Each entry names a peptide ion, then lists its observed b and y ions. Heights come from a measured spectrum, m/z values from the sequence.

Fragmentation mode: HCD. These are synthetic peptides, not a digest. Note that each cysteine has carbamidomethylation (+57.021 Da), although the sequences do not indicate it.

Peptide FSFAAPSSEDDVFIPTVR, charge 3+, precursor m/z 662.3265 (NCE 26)
pic 175.119 intensité 4 "y1"; pic 235.108 intensité 6 "b2"; pic 236.648 intensité 3 "y4^2+"; pic 293.190 intensité 2 "y5^2+"
pic 366.724 intensité 2 "y6^2+"; pic 375.235 intensité 2 "y3"; pic 382.176 intensité 3 "b3"; pic 453.213 intensité 8 "b4"
pic 472.288 intensité 100 "y4"; pic 524.250 intensité 13 "b5"; pic 585.372 intensité 29 "y5"; pic 731.365 intensité 21 "y13^2+"
pic 732.440 intensité 48 "y6"; pic 766.883 intensité 8 "y14^2+"; pic 831.509 intensité 3 "y7"; pic 875.936 intensité 2 "y16^2+"
pic 946.536 intensité 3 "y8"; pic 1061.563 intensité 4 "y9"; pic 1154.464 intensité 24 "b11"; pic 1253.532 intensité 19 "b12"
pic 1277.637 intensité 2 "y11"; pic 1400.600 intensité 11 "b13"

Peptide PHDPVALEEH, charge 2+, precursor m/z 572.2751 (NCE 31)
pic 156.077 intensité 56 "y1"; pic 235.119 intensité 100 "b2"; pic 285.119 intensité 14 "y2"; pic 350.146 intensité 49 "b3"
pic 414.162 intensité 12 "y3"; pic 523.749 intensité 53 "y9^2+"; pic 527.246 intensité 10 "y4"; pic 546.267 intensité 5 "b5"
pic 598.283 intensité 11 "y5"; pic 617.304 intensité 5 "b6"; pic 697.352 intensité 2 "y6"; pic 730.388 intensité 6 "b7"
pic 794.404 intensité 75 "y7"; pic 859.431 intensité 8 "b8"; pic 909.431 intensité 44 "y8"; pic 988.473 intensité 15 "b9"
pic 1046.490 intensité 5 "y9"

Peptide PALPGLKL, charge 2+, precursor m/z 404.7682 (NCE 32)
pic 132.102 intensité 6 "y1"; pic 169.097 intensité 100 "b2"; pic 260.197 intensité 31 "y2"; pic 264.181 intensité 3 "y5^2+"
pic 282.181 intensité 26 "b3"; pic 373.281 intensité 3 "y3"; pic 430.302 intensité 6 "y4"; pic 436.255 intensité 20 "b5"
pic 527.355 intensité 62 "y5"; pic 549.340 intensité 5 "b6"; pic 640.439 intensité 11 "y6"; pic 711.476 intensité 10 "y7"

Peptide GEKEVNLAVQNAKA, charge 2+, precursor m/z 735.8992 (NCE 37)
pic 187.071 intensité 25 "b2"; pic 218.150 intensité 91 "y2"; pic 289.187 intensité 40 "y3"; pic 315.166 intensité 29 "b3"
pic 403.230 intensité 42 "y4"; pic 444.209 intensité 100 "b4"; pic 531.289 intensité 51 "y5"; pic 543.277 intensité 47 "b5"
pic 630.357 intensité 34 "y6"; pic 701.394 intensité 53 "y7"; pic 770.404 intensité 16 "b7"; pic 841.441 intensité 20 "b8"
pic 928.521 intensité 41 "y9"; pic 940.510 intensité 20 "b9"; pic 1027.589 intensité 41 "y10"

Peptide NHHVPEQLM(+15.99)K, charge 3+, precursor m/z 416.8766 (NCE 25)
pic 147.113 intensité 5 "y1"; pic 195.088 intensité 4 "b3^2+"; pic 244.622 intensité 7 "b4^2+"; pic 252.109 intensité 17 "b2"
pic 293.148 intensité 3 "b5^2+"; pic 294.148 intensité 5 "y2"; pic 357.670 intensité 9 "b6^2+"; pic 381.197 intensité 100 "y6^2+"
pic 389.168 intensité 64 "b3"; pic 407.232 intensité 9 "y3"; pic 421.699 intensité 9 "b7^2+"; pic 430.731 intensité 3 "y7^2+"
pic 478.241 intensité 6 "b8^2+"; pic 488.236 intensité 37 "b4"; pic 499.260 intensité 2 "y8^2+"; pic 535.291 intensité 12 "y4"
pic 551.759 intensité 2 "b9^2+"; pic 567.790 intensité 3 "y9^2+"; pic 664.333 intensité 10 "y5"; pic 714.332 intensité 2 "b6"
pic 761.386 intensité 24 "y6"; pic 842.390 intensité 2 "b7"

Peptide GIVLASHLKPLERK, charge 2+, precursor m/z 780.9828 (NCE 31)
pic 171.113 intensité 24 "b2"; pic 270.181 intensité 65 "b3"; pic 303.214 intensité 18 "y2"; pic 383.265 intensité 18 "b4"
pic 454.302 intensité 12 "b5"; pic 510.819 intensité 18 "y8^2+"; pic 541.334 intensité 6 "b6"; pic 554.335 intensité 29 "y9^2+"
pic 589.854 intensité 24 "y10^2+"; pic 642.393 intensité 100 "y5"; pic 646.396 intensité 41 "y11^2+"; pic 678.393 intensité 24 "b7"
pic 695.930 intensité 35 "y12^2+"; pic 707.930 intensité 24 "b13^2+"; pic 770.488 intensité 65 "y6"; pic 791.477 intensité 41 "b8"
pic 883.572 intensité 47 "y7"; pic 919.572 intensité 24 "b9"; pic 1020.631 intensité 41 "y8"; pic 1107.663 intensité 47 "y9"
pic 1178.700 intensité 47 "y10"; pic 1291.784 intensité 18 "y11"

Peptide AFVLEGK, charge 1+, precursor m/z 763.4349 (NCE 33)
pic 147.113 intensité 7 "y1"; pic 204.134 intensité 38 "y2"; pic 219.113 intensité 72 "b2"; pic 318.181 intensité 100 "b3"
pic 333.177 intensité 38 "y3"; pic 431.265 intensité 15 "b4"; pic 446.261 intensité 46 "y4"; pic 545.329 intensité 19 "y5"
pic 560.308 intensité 6 "b5"; pic 692.398 intensité 3 "y6"

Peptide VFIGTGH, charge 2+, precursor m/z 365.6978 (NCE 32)
pic 156.077 intensité 100 "y1"; pic 213.098 intensité 66 "y2"; pic 247.144 intensité 20 "b2"; pic 314.146 intensité 28 "y3"
pic 371.167 intensité 75 "y4"; pic 484.251 intensité 43 "y5"; pic 631.320 intensité 14 "y6"

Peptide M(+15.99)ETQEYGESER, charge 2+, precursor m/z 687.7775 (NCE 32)
pic 175.119 intensité 16 "y1"; pic 277.085 intensité 73 "b2"; pic 304.162 intensité 5 "y2"; pic 378.133 intensité 25 "b3"
pic 391.194 intensité 33 "y3"; pic 499.215 intensité 1 "y8^2+"; pic 506.192 intensité 8 "b4"; pic 520.236 intensité 11 "y4"
pic 549.739 intensité 2 "y9^2+"; pic 577.258 intensité 91 "y5"; pic 635.234 intensité 13 "b5"; pic 740.321 intensité 100 "y6"
pic 798.297 intensité 2 "b6"; pic 869.364 intensité 83 "y7"; pic 997.422 intensité 66 "y8"; pic 1098.470 intensité 85 "y9"
pic 1227.512 intensité 10 "y10"

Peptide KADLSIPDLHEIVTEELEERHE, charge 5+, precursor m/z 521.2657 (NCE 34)
pic 148.060 intensité 52 "y1"; pic 200.139 intensité 5 "b2"; pic 221.114 intensité 4 "y3^2+"; pic 258.145 intensité 7 "b5^2+"
pic 285.119 intensité 9 "y2"; pic 285.635 intensité 6 "y4^2+"; pic 315.166 intensité 10 "b3"; pic 350.156 intensité 5 "y5^2+"
pic 406.698 intensité 16 "y6^2+"; pic 428.250 intensité 11 "b4"; pic 441.220 intensité 12 "y3"; pic 471.220 intensité 10 "y7^2+"
pic 515.282 intensité 100 "b5"; pic 535.741 intensité 8 "y8^2+"; pic 550.597 intensité 15 "y13^3+"; pic 570.263 intensité 23 "y4"
pic 586.265 intensité 28 "y9^2+"; pic 588.292 intensité 19 "y14^3+"; pic 610.320 intensité 8 "b11^2+"; pic 626.634 intensité 15 "y15^3+"
pic 628.366 intensité 14 "b6"; pic 635.339 intensité 2 "b17^3+"; pic 635.799 intensité 15 "y10^2+"; pic 658.985 intensité 92 "y16^3+"
pic 692.341 intensité 9 "y11^2+"; pic 699.306 intensité 39 "y5"; pic 756.862 intensité 13 "y12^2+"; pic 812.390 intensité 21 "y6"
pic 825.392 intensité 13 "y13^2+"; pic 881.934 intensité 5 "y14^2+"; pic 939.447 intensité 4 "y15^2+"; pic 941.432 intensité 9 "y7"
pic 1070.475 intensité 7 "y8"; pic 1171.523 intensité 6 "y9"

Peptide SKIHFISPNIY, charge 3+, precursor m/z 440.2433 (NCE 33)
pic 182.081 intensité 100 "y1"; pic 216.134 intensité 6 "b2"; pic 295.165 intensité 5 "y2"; pic 307.176 intensité 2 "b5^2+"
pic 329.218 intensité 3 "b3"; pic 363.719 intensité 4 "b6^2+"; pic 407.235 intensité 27 "b7^2+"; pic 455.761 intensité 20 "b8^2+"
pic 466.277 intensité 17 "b4"; pic 495.756 intensité 1 "y8^2+"; pic 512.782 intensité 17 "b9^2+"; pic 613.346 intensité 17 "b5"
pic 726.430 intensité 22 "b6"; pic 813.462 intensité 29 "b7"; pic 910.515 intensité 1 "b8"; pic 1024.557 intensité 19 "b9"

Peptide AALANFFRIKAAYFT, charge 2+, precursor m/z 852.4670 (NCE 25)
pic 120.066 intensité 2 "y1"; pic 143.081 intensité 17 "b2"; pic 256.166 intensité 90 "b3"; pic 267.134 intensité 51 "y2"
pic 327.203 intensité 39 "b4"; pic 430.197 intensité 20 "y3"; pic 441.246 intensité 17 "b5"; pic 446.245 intensité 2 "b8^2+"
pic 501.234 intensité 8 "y4"; pic 566.835 intensité 10 "b10^2+"; pic 572.271 intensité 18 "y5"; pic 588.314 intensité 17 "b6"
pic 602.353 intensité 44 "b11^2+"; pic 632.348 intensité 2 "y10^2+"; pic 637.872 intensité 80 "b12^2+"; pic 689.369 intensité 12 "y11^2+"
pic 700.366 intensité 19 "y6"; pic 719.404 intensité 93 "b13^2+"; pic 724.888 intensité 18 "y12^2+"; pic 735.382 intensité 7 "b7"
pic 781.430 intensité 21 "y13^2+"; pic 792.938 intensité 100 "b14^2+"; pic 813.451 intensité 7 "y7"; pic 816.948 intensité 7 "y14^2+"
pic 891.484 intensité 22 "b8"; pic 969.552 intensité 9 "y8"; pic 1004.568 intensité 37 "b9"; pic 1116.620 intensité 13 "y9"
pic 1132.663 intensité 46 "b10"; pic 1203.700 intensité 19 "b11"; pic 1263.688 intensité 8 "y10"; pic 1274.737 intensité 27 "b12"
pic 1377.731 intensité 15 "y11"; pic 1437.800 intensité 9 "b13"; pic 1448.769 intensité 8 "y12"

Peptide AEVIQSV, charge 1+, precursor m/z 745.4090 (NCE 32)
pic 118.086 intensité 9 "y1"; pic 201.087 intensité 68 "b2"; pic 205.118 intensité 3 "y2"; pic 300.155 intensité 100 "b3"
pic 333.177 intensité 12 "y3"; pic 413.239 intensité 13 "b4"; pic 446.261 intensité 2 "y4"; pic 541.298 intensité 2 "b5"
pic 628.330 intensité 2 "b6"